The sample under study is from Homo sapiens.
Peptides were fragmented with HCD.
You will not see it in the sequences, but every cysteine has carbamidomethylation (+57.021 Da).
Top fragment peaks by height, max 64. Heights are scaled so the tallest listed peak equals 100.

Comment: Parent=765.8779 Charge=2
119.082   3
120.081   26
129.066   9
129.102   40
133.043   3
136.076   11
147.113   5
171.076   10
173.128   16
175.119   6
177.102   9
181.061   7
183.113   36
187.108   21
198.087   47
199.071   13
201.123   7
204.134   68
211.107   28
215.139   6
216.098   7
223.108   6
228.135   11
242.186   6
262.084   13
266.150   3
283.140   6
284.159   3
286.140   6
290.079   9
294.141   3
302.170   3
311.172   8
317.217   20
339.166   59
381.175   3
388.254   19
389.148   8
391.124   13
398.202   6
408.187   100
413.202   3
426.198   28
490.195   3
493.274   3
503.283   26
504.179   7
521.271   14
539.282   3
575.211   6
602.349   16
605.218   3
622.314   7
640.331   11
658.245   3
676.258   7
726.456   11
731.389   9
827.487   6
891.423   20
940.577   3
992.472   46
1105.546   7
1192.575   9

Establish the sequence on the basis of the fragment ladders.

Since the precursor at m/z 765.8779 has charge 2+, its neutral mass is 1529.741 Da.

The y series is read from the C-terminus and starts from water plus a proton (19.018):
y2 204.134: +185.116 = possibly G + K (order not shown)
y3 317.217: +113.083 = L/I
y4 388.254: +71.037 = A
y5 503.283: +115.029 = D
y6 602.349: +99.066 = V
y7 731.389: +129.040 = E
y8 891.423: +160.034 = C(+57.02)
y9 992.472: +101.049 = T
y10 1105.546: +113.074 = L/I
y11 1192.575: +87.029 = S
Step from the final y ion to the whole peptide (MH+): 338.17 = a stretch that the mass alone does not identify

b ions: N-terminus first, starting mass one proton (1.007):
b(n) 211.107: +210.100 = a stretch that the mass alone does not identify
b(n) 339.166: +128.059 = Q
b(n) 426.198: +87.032 = S
b(n) 539.282: +113.084 = L/I
b(n) 640.331: +101.049 = T

Reading, N- to C-terminus: {210.100}QSLTCEVDAL{185.116} (unresolved stretches are given as masses). I and L are not distinguished.

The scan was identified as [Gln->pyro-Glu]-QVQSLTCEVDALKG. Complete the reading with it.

210.100 = [Gln->pyro-Glu]-QV (calculated 210.100)
185.116 = KG (calculated 185.116)
Its calculated mass is 1529.740 Da, and the precursor gives 1529.741.

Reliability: high
Marked peaks:
  133.043 immonium C(cam)
  173.128 internal SL-CO
  183.113 a_2
  187.108 y_2-NH3
  198.087 internal QS-H2O
  201.123 internal SL
  204.134 y_2
  211.107 b_2
  215.139 internal LT
  216.098 internal QS
  228.135 internal VQ
  242.186 internal LK
  262.084 internal TC
  284.159 internal SLT-H2O
  286.140 internal VDA
  290.079 internal CE
  302.170 internal SLT
  311.172 a_3
  317.217 y_3
  339.166 b_3
  388.254 y_4
  389.148 internal CEV
  391.124 internal TCE
  398.202 a_4
  408.187 b_4-H2O
  426.198 b_4
  490.195 internal TCEV
  503.283 y_5
  504.179 internal CEVD
  521.271 b_5-H2O
  539.282 b_5
  602.349 y_6
  622.314 b_6-H2O
  640.331 b_6
  731.389 y_7
  891.423 y_8
  992.472 y_9
  1105.546 y_10
  1192.575 y_11